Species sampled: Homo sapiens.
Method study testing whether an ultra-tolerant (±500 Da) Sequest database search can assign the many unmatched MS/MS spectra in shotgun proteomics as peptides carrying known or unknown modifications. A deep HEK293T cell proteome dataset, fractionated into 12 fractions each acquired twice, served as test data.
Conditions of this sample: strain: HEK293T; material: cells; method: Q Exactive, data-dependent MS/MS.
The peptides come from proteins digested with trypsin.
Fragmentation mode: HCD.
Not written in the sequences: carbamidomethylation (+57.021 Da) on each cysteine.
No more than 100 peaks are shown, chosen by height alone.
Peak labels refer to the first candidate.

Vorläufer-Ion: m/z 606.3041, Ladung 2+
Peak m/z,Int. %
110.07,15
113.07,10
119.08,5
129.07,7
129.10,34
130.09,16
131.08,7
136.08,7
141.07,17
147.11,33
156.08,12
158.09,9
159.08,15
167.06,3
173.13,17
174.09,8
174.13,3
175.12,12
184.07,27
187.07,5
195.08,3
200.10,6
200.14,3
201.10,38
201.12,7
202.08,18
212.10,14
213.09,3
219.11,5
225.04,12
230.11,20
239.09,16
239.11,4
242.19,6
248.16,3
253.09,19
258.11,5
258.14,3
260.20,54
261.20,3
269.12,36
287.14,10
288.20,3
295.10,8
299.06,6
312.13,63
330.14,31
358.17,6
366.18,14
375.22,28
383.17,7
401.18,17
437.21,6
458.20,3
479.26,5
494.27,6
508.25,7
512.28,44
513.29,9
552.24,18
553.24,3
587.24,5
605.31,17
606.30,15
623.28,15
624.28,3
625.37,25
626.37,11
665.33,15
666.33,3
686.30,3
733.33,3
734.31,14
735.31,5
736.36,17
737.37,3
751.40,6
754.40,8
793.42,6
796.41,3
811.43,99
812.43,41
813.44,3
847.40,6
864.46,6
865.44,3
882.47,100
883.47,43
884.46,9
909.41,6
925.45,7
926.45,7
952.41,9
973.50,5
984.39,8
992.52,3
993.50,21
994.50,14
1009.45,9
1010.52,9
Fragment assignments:
147.11: y1
260.20: y2
375.22: y3
512.28: y4
625.37: y5
754.40: y6
811.43: y7
882.47: y8
1010.52: y9
202.08: b2
330.14: b3
401.18: b4
458.20: b5
587.24: b6
952.41: b9
129.10: y1-H2O
130.09: y1-NH3
242.19: y2-H2O
494.27: y4-H2O
793.42: y7-H2O
864.46: y8-H2O
865.44: y8-NH3
992.52: y9-H2O
993.50: y9-NH3
184.07: b2-H2O
312.13: b3-H2O
383.17: b4-H2O
174.09: a2
606.30: precursor 2+
129.07: internal AG
159.08: internal GE-CO
187.07: internal GE
200.10: internal QA
212.10: internal TQ-H2O
230.11: internal TQ
253.09: internal HD
258.11: internal AGE
358.17: internal TQAG
366.18: internal IHD
437.21: internal GEIH
479.26: internal IHDL
110.07: imm(H)
261.20: y2 13C
513.29: y4 13C
626.37: y5 13C
812.43: y7 13C
813.44: y7 13C2
883.47: y8 13C
994.50: y9-NH3 13C
Possible sequences:
1. (+43.01)-GTQAGEIHDLK (near certain)
Chemical formula: C50H82N16O19; Cleavages seen: 9 of 10; Protein's organism: Homo sapiens; Order not fixed by the main ion series: G1-T2